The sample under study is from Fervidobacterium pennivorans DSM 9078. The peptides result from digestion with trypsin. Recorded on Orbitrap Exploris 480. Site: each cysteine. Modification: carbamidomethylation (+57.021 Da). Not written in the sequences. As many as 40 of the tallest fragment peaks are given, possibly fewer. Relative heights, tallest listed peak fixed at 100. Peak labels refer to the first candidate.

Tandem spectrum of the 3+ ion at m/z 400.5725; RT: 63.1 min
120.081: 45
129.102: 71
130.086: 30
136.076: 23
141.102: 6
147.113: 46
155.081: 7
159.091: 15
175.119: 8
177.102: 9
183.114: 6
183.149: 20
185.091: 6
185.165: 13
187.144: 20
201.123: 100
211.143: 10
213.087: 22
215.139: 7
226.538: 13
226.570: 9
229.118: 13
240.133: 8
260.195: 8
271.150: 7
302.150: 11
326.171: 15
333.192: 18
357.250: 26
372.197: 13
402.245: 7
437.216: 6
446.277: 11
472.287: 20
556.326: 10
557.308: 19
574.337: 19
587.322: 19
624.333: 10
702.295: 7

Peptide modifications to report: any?
No, none to report.

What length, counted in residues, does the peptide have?
Its length is 10 residues.

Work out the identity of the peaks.
mz,ion
147.113,y1 +K
260.195,y2 +I
357.250,y3 +P
213.087,b2 +PD
326.171,b3 +L
129.102,y1-H2O
130.086,y1-NH3
185.091,a2
120.081,imm F

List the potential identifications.
1) PDLFEKIPIK 0.99

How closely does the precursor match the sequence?
Referenced to the computed m/z of 400.5727, the error is -0.4 ppm.

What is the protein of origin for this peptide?
DUF4438 domain-containing protein (Ferpe_0637, H9UB73), residues 163 to 172.

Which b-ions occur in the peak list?
b2 and b3.